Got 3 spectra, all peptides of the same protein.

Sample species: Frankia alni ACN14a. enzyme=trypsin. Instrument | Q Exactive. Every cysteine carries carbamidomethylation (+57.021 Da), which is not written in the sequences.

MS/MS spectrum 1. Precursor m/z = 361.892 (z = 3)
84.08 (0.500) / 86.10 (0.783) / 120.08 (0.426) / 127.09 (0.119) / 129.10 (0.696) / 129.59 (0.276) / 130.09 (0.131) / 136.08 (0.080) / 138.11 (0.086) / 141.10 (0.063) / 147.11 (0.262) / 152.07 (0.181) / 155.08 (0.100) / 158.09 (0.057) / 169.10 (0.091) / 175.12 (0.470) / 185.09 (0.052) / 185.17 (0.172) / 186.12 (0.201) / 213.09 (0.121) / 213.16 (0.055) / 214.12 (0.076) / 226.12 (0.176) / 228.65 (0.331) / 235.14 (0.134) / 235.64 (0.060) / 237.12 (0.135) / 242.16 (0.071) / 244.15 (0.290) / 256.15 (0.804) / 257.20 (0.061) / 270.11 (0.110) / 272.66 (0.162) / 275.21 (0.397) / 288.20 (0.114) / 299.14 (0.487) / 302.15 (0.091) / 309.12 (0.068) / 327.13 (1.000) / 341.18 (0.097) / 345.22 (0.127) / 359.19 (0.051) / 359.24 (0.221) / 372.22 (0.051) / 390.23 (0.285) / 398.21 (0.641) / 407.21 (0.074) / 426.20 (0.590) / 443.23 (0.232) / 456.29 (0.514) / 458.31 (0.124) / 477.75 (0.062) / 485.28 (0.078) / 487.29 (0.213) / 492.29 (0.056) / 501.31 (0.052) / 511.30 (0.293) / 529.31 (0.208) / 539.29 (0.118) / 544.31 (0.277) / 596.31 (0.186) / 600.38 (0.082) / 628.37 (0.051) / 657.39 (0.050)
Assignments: 86.10 immonium L/I | 158.09 b3++ | 175.12 y1 | 228.65 y4++ | 288.20 y2 | 359.24 y3 | 456.29 y4 | 501.31 a5 | 511.30 b5-H2O | 529.31 b5 | 600.38 a6 | 628.37 b6
Best match: GRTLTVPALR
Match confidence: confident, 99%

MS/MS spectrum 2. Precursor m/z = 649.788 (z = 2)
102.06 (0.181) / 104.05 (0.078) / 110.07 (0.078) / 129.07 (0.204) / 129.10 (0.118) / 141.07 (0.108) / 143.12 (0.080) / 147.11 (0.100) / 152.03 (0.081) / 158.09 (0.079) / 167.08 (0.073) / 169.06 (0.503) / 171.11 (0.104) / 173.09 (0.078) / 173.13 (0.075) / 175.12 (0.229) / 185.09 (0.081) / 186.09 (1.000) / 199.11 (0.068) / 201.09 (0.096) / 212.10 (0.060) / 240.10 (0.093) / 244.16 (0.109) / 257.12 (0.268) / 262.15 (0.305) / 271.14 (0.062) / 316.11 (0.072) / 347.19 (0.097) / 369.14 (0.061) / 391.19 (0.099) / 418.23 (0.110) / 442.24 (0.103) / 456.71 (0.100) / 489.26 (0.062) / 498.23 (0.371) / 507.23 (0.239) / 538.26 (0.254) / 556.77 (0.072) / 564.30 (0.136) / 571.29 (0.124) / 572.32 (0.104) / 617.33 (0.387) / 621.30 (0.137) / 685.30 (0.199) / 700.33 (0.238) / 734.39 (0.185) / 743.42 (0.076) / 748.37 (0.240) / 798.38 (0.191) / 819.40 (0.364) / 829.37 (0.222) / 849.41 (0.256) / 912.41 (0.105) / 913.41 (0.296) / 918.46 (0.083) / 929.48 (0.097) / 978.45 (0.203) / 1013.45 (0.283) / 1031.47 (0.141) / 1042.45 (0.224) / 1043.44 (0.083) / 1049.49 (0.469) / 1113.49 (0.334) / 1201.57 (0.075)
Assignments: 102.06 immonium E | 104.05 immonium M | 158.09 a2 | 169.06 b2-NH3 | 175.12 y1 | 186.09 b2 | 240.10 b3-NH3 | 257.12 b3 | 262.15 y2 | 316.11 int. AED | 369.14 b4-NH3 | 391.19 y3 | 538.26 y4 | 621.30 y5-CH4SO | 685.30 y5 | 734.39 y6-CH4SO | 798.38 y6 | 849.41 y7-CH4SO | 913.41 y7 | 978.45 y8-CH4SO | 1042.45 y8 | 1049.49 y9-CH4SO | 1113.49 y9
Best match: GQAEDLM(+15.99)FESR
Match confidence: confident, 99%

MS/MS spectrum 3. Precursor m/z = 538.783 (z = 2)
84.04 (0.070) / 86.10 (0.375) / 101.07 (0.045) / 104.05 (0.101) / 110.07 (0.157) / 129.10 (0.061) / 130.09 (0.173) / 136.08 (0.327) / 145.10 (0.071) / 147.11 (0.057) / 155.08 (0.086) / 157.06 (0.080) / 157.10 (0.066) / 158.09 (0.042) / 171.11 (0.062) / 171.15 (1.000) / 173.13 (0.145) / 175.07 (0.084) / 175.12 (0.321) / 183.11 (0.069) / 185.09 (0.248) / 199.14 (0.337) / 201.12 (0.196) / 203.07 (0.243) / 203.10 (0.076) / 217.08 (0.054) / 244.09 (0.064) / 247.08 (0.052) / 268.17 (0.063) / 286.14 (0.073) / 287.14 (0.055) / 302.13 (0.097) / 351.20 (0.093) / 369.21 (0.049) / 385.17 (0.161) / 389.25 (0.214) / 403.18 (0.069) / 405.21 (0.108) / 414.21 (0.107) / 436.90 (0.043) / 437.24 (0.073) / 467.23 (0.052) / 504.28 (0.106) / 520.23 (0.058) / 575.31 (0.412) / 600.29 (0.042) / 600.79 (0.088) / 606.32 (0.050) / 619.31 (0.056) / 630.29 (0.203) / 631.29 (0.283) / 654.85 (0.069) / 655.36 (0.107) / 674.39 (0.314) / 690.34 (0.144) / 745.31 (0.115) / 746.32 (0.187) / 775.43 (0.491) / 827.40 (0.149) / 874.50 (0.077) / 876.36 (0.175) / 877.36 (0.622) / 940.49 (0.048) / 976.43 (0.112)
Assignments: 86.10 immonium L/I | 158.09 y1-NH3 | 175.07 a2 | 175.12 y1 | 203.07 b2 | 286.14 int. VAD | 302.13 b3 | 385.17 b4-H2O | 389.25 y3 | 403.18 b4 | 504.28 y4 | 575.31 y5 | 674.39 y6 | 775.43 y7 | 874.50 y8
Best match: SDVTVADTLR
Match confidence: confident, 99%
Probably mixed in: TTTPGLTIHAVDTER (3+, m/z 537.95): 203.10 b2 | 405.21 y3 | 520.23 y4 | 619.31 y5 | 690.34 y6 | 827.40 y7 | 940.49 y8

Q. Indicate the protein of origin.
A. Geranylgeranyl pyrophosphate synthetase (GGPP synthetase) (GGPPSASE) (Geranylgeranyl diphosphate synthase) (fppS, Q0RQT4).

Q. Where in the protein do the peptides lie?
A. GRTLTVPALR (12-21), GQAEDLMFESR (158-168), SDVTVADTLR (169-178).

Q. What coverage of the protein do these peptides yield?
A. They account for 31 of the protein's 338 residues (9%).